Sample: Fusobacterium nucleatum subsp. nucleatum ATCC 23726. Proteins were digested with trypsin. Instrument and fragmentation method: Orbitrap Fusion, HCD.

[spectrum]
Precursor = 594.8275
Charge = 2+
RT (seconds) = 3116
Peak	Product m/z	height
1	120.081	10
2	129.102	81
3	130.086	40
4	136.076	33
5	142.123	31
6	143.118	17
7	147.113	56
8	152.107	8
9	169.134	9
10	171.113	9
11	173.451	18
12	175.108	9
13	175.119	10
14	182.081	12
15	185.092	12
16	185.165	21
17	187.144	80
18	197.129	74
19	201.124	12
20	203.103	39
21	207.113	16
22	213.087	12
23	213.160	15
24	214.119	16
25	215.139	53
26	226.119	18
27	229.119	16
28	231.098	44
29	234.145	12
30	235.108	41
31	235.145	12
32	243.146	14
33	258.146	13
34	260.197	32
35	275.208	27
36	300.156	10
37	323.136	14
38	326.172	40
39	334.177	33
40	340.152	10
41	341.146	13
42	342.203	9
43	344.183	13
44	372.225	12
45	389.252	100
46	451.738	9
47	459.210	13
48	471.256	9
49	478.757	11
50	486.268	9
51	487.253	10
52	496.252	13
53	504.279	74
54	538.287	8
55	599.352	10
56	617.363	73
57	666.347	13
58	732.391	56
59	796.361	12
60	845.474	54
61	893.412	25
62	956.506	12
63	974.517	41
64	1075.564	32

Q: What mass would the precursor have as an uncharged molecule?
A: 1187.640 Da, i.e. (m/z − 1.00728) × 2.

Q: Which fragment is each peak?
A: {"y1": 147.113, "y2": 275.208, "y4": 504.279, "y5": 617.363, "y6": 732.391, "y7": 845.474, "y8": 974.517, "y9": 1075.564, "y9²⁺": 538.287, "b2": 215.139, "b3": 344.183, "y1-H2O": 129.102, "y1-NH3": 130.086, "y3-H2O": 372.225, "y4-H2O": 486.268, "y4-NH3": 487.253, "y5-H2O": 599.352, "y8-H2O": 956.506, "y8-H2O²⁺": 478.757, "b2-H2O": 197.129, "b3-H2O": 326.172, "a2": 187.144, "internal-LD-CO": 201.124, "internal-TE-CO": 203.103, "internal-TE-H2O": 213.087, "internal-LD": 229.119, "internal-TE": 231.098, "internal-LDL": 342.203, "internal-TELD": 459.210, "internal-LNDK": 471.256}

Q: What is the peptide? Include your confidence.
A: ITELDLNDKK
Certainty: high, 95%

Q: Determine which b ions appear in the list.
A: b2 and b3.